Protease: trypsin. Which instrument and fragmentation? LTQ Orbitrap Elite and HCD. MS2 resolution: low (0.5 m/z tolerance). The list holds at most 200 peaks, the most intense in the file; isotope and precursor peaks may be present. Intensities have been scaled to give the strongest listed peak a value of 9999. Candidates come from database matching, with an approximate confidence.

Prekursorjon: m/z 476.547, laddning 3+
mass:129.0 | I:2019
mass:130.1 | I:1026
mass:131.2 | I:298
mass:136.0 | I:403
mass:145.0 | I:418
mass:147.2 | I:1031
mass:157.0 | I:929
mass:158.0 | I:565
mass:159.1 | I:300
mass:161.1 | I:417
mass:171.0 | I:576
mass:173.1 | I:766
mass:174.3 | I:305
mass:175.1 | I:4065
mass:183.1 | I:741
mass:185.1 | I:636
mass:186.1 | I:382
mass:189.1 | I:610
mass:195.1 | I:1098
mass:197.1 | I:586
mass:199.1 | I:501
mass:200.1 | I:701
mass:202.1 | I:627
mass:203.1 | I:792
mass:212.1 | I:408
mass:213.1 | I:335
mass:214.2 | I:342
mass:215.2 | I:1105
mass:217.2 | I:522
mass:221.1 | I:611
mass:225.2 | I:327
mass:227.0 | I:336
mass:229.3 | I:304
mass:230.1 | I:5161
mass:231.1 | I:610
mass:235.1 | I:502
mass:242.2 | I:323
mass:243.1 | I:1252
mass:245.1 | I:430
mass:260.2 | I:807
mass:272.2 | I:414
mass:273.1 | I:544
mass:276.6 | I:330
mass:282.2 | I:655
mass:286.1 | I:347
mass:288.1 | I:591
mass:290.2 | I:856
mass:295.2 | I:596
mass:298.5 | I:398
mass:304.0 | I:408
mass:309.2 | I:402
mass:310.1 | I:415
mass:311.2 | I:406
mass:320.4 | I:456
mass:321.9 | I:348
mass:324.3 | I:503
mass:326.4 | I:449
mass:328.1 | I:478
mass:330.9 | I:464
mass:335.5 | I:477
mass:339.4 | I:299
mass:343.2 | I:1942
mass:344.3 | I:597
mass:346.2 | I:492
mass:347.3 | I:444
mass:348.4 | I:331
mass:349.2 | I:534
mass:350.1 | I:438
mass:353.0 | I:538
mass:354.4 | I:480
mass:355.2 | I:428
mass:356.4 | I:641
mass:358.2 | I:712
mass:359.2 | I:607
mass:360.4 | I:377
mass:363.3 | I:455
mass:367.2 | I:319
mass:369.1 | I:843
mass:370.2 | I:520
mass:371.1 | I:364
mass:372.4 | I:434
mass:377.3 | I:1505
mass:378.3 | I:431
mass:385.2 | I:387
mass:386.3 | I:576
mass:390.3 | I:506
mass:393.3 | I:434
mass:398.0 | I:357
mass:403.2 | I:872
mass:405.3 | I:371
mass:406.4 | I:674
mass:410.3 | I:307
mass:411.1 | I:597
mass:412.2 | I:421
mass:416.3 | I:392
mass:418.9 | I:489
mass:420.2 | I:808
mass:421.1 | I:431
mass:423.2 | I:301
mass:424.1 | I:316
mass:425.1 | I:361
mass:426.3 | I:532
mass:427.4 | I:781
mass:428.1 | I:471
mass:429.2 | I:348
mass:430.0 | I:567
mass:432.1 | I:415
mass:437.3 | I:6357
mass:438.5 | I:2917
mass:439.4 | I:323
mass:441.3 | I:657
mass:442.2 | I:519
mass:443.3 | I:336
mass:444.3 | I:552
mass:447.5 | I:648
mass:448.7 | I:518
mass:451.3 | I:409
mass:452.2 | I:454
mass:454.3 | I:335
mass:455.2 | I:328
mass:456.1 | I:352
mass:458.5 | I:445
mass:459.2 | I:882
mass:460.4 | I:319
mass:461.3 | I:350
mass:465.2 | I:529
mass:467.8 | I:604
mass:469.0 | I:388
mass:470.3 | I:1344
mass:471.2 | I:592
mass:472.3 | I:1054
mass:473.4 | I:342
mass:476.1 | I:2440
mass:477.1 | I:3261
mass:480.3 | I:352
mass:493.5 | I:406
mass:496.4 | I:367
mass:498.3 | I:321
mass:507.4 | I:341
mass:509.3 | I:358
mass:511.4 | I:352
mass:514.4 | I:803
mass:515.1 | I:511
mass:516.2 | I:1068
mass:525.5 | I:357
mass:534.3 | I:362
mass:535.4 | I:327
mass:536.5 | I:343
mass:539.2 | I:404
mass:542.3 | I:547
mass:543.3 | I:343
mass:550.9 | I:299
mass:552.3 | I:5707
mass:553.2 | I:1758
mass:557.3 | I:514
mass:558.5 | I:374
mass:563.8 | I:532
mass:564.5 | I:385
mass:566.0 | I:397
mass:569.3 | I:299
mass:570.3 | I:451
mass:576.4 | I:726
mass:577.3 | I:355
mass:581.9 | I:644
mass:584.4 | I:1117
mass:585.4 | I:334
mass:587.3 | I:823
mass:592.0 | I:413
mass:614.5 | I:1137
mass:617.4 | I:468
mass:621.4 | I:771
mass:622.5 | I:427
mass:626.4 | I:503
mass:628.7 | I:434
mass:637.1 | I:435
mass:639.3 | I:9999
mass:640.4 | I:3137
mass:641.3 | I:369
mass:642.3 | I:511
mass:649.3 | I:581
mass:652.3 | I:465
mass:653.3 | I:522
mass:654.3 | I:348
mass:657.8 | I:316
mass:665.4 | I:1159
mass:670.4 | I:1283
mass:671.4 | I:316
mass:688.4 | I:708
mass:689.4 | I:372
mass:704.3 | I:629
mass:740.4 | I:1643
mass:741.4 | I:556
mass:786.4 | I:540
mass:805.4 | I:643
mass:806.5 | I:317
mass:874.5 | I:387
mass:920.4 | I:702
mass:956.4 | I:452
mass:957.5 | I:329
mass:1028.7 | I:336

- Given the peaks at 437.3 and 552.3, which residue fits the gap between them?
  The observed gap, 115.0, agrees with the residue mass of aspartate (D), 115.0.

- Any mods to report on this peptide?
  None.

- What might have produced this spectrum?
  TQIEDTTSDFDR
Estimated confidence: 99%

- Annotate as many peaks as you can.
  y1 175.1, y2 290.2, y3 437.3, y4 552.3, y5 639.3, y6 740.4, b2 230.1, b3 343.2, b4 472.3, b5 587.3, b6 688.4, y3-NH3 420.2, b4 isotope 473.4, y4 isotope 553.2, y5 isotope 640.4, b6 isotope 689.4, y6 isotope 741.4

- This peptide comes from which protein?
  Chaperonin GroEL (groEL, B8I5W0, Ruminiclostridium cellulolyticum), residues 349 to 360.

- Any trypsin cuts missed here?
  Zero missed sites.

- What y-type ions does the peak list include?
  y1, y2, y3, y4, y5 and y6.